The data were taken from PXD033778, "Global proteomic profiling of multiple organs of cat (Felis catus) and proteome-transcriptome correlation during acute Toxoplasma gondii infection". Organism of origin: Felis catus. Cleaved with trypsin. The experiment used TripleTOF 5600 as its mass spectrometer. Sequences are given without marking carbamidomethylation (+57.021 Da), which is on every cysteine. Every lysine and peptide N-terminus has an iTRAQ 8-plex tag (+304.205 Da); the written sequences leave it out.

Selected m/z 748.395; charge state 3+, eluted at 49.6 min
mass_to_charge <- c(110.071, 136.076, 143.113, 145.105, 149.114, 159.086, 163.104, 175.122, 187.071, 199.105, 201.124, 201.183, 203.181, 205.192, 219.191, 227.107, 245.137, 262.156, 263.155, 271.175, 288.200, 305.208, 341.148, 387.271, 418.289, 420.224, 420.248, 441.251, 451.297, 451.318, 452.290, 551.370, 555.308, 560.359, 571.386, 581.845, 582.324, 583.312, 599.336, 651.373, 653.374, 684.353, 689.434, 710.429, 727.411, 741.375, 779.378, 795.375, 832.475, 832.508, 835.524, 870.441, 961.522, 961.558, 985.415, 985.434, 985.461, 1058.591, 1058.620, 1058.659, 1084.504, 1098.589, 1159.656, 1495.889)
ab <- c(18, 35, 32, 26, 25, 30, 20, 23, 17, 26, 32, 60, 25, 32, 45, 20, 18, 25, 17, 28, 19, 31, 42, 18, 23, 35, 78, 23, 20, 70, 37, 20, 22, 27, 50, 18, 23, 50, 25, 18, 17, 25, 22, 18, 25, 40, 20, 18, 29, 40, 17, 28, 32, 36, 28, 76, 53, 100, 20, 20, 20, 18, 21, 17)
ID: DYTGEDVTPENFLAVLR, 90%
Molecular formula: C93[13C]7H155N24[15N]O33; Explained intensity: 37%; Bond coverage: 13 of 16; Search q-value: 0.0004; From protein: Legumain (LGMN, A0ABI7XKC3); Location: 102-118; Organism: Felis catus; Order not fixed by the main ion series: E5-D6, N11-F12, L13-A14
Annotated peaks:
Y immonium: 136.08
y1+: 175.12
y2-NH3+: 271.18
y2+: 288.20
internal PEN: 341.15
y3+: 387.27
b1+: 420.25
a2+: 555.31
y5+: 571.39
b2+: 583.31
b3+: 684.35
b4+: 741.38
y7+: 832.51
y8+: 961.56
b6+: 985.43
y9+: 1058.59
b7+: 1084.50
y10+: 1159.66